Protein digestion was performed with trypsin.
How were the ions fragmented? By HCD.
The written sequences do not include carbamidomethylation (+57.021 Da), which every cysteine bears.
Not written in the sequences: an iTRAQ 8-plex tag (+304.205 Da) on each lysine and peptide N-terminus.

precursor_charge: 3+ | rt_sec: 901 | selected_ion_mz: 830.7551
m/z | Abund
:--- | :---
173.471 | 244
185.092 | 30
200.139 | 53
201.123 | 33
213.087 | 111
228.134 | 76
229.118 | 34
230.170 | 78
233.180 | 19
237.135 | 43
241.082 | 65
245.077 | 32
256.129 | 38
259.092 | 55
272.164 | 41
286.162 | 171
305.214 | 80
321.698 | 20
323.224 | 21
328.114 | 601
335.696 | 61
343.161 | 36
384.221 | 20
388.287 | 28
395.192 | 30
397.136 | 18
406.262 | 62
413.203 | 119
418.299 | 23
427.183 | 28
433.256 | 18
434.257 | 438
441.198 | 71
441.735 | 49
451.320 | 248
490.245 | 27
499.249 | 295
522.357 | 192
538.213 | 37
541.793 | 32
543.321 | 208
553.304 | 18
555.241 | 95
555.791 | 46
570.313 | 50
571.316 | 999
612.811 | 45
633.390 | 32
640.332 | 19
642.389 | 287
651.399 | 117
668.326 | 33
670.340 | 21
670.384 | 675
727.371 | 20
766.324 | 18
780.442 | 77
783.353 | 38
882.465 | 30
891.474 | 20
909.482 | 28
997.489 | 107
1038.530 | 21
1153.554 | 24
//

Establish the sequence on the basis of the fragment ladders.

With m/z 830.7551 and charge 3+, the precursor has a neutral mass of 2489.243 Da.

The y series goes from the C-terminus, and its starting value is water plus a proton (19.018):
y1 451.320: +432.302 = K(+304.21)
y2 522.357: +71.037 = A
y3 651.399: +129.042 = E
y4 780.442: +129.043 = E
y5 909.482: +129.040 = E
y6 1038.530: +129.048 = E
y7 1153.554: +115.024 = D
Subtracting the last y ion from MH+: 1336.70 = residues left unassigned

Reading the b ions from the N-terminus, with a proton (1.007) as the start:
b1 434.257: +433.250 = E with the terminal +304.21
b2 571.316: +137.059 = H
b3 670.384: +99.068 = V
b5 882.465: +212.081 = a gap that may be D + P (this step gives no order)
b6 997.489: +115.024 = D

b 997.489 plus y 1153.554 differs from the neutral mass plus two protons by 340.22 = residues left unassigned

The steps fix EHV[212.081 Da]D[340.22 Da]DEEEEAK, where a mass stands for residues that they leave open.

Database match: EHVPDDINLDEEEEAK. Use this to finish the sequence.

The gap of 212.081 is PD, calculated 212.080.
The gap of 340.22 is INL, calculated 340.211.
Its calculated mass is 2489.238 Da, and the precursor gives 2489.243.

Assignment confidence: 0.99
Annotation: 571.316 -> b2, 670.384 -> b3, 328.114 -> internal PDD, 434.257 -> b1, 499.249 -> b6++, 642.389 -> a3, 451.320 -> y1, 543.321 -> a2, 522.357 -> y2, 286.162 -> b2++, 651.399 -> y3, 213.087 -> internal PD, 997.489 -> b6, 555.241 -> internal PDDIN, 305.214 -> whole tag, 780.442 -> y4, 228.134 -> internal IN, 441.198 -> internal PDDI, 241.082 -> internal EE-H2O, 406.262 -> a1, 335.696 -> b3++, 259.092 -> internal EE, 200.139 -> internal IN-CO, 441.735 -> b5++, 555.791 -> b7++, 612.811 -> b8++, 237.135 -> internal HV, 343.161 -> internal DIN, 229.118 -> internal DI, 201.123 -> internal DI-CO, 668.326 -> internal PDDINL, 245.077 -> internal DE, 633.390 -> y3-H2O, 185.092 -> internal PD-CO, 882.465 -> b5, 427.183 -> internal VPDD, 909.482 -> y5, 490.245 -> b6-H2O++, 1153.554 -> y7, 1038.530 -> y6, 891.474 -> y5-H2O, 384.221 -> b4++, 553.304 -> b2-H2O